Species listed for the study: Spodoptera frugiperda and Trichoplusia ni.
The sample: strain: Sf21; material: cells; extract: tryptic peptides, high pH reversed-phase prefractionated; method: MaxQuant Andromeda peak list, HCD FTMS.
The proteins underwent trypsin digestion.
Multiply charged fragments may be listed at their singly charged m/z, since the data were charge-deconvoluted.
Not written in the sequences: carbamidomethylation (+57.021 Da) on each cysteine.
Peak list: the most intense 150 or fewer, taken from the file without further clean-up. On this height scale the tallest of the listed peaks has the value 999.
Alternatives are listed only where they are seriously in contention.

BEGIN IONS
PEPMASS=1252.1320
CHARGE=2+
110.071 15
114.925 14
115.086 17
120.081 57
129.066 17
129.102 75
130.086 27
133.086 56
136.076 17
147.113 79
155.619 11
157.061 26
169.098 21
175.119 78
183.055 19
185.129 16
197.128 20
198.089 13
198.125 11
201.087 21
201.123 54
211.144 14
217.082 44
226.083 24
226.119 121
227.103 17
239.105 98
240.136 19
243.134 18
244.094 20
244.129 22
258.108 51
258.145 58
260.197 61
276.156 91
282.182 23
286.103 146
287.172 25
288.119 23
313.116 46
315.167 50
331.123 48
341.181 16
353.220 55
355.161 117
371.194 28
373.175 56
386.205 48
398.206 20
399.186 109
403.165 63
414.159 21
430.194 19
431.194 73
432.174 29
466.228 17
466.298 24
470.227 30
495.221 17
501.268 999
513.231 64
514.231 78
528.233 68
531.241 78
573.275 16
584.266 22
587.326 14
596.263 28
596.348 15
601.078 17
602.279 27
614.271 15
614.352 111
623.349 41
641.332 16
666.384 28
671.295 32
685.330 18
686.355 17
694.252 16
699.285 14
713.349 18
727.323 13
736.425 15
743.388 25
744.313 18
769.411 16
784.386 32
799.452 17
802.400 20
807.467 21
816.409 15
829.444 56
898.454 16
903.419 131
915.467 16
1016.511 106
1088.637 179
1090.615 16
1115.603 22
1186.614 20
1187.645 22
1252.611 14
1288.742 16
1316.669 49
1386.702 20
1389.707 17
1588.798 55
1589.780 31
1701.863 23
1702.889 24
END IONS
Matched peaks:
129.102	y(1)-H2O
130.086	y(1)-NH3
147.113	y(1)
198.125	int. PQ-CO
201.087	int. AE
201.123	int. SL
211.144	int. IP
217.082	b(2)
226.119	int. PQ
243.134	int. EI
244.129	int. SGV
258.108	int. QE
258.145	y(2)-H2O
276.156	y(2)
288.119	b(3)
315.167	int. ASGV
331.123	int. DASG
355.161	int. PQE
371.194	int. AEAV
386.205	y(3)-H2O
403.165	int. ICE
414.159	b(5)-H2O
432.174	b(5)
501.268	y(4)
513.231	b(6)-H2O
531.241	b(6)
584.266	b(7)-H2O
596.348	y(5)-H2O
602.279	b(7)
614.352	y(5)
671.295	b(8)-H2O
685.330	y(12)-NH3++
743.388	y(6)
784.386	b(9)-H2O
802.400	b(9)
903.419	y(7)
915.467	b(10)
1016.511	b(11)
1186.614	y(10)
1386.702	y(12)
1588.798	y(14)
1701.863	y(15)
Peptide: TDASGVASLLTTAEAVICEIPQEK (99%)
Mass error: -1.2 ppm
Specificity: one end was not made by the enzyme